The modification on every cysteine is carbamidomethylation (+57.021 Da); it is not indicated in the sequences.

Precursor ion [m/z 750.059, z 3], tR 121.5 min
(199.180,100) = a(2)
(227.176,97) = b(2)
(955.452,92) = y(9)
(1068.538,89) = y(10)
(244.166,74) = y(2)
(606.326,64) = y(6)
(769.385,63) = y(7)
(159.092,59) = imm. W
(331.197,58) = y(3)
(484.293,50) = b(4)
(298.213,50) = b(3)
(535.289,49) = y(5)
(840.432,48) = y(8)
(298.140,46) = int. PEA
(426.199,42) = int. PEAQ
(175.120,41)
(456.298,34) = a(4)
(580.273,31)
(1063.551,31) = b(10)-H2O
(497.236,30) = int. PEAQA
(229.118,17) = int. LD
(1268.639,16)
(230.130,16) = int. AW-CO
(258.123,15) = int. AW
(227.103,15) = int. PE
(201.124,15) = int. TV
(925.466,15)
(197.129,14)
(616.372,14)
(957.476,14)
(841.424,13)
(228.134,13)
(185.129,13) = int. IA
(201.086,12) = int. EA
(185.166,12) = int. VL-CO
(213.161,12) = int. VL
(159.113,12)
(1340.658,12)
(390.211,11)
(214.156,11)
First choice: LIAWPEAQATVLDAYAGFSPK 99%
Mods: none | Formula: C106H158N24O30 | Theoretical neutral mass: 2247.1576 Da | Matched intensity: 85% | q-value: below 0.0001 | Protein match: Oligoendopeptidase, pepF/M3 family (Pden_1832, A1B335) | Protein positions: 337-357 | Neutral mass: 2247.155 Da | Order taken from the database: P5-V11, G17-F18, P20-K21

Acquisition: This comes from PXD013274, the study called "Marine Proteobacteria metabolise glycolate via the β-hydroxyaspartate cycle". Organism: Paracoccus denitrificans PD1222. Proteins were digested with trypsin. Data were collected on Q Exactive.